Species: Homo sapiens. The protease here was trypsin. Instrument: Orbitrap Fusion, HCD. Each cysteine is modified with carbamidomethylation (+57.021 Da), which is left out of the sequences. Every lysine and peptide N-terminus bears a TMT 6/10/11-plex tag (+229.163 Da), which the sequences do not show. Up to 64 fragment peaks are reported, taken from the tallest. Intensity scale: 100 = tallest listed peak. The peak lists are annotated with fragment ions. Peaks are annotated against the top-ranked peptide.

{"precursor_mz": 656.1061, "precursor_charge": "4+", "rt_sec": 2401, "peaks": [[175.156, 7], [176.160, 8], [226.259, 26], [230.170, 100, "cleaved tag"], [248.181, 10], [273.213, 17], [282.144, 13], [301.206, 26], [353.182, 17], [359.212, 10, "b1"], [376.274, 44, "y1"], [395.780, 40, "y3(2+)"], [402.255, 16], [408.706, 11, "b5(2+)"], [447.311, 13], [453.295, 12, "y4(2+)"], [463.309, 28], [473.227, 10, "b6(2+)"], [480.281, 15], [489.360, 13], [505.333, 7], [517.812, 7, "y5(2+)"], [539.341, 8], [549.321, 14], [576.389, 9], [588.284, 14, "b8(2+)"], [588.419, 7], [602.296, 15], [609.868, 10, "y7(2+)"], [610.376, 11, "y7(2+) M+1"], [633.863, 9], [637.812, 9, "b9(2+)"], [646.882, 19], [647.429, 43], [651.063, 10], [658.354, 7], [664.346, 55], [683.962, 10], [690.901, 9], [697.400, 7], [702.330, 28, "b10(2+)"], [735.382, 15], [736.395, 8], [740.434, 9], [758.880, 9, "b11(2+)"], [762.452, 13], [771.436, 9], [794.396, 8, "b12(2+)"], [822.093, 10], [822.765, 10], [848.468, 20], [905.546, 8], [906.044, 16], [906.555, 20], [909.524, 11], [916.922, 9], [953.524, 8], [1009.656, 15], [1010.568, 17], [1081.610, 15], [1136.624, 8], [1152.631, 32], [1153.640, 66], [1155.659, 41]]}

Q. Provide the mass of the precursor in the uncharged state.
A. It comes to 2620.395 Da, via (m/z − 1.00728) × 4.

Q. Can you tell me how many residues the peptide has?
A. 17 residues in total.

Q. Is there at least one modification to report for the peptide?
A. Yes, the peptide bears deamidation on N14.

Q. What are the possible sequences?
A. EERGDEVMVELAEN(deam)GKK
Match probability: 0.99

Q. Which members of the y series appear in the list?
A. y1, y3, y4, y5 and y7.

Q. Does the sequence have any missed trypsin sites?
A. The count is 2, after R3 and K16.

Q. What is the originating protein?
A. Myosin-10 (MYH10, P35580), residues 52 to 68.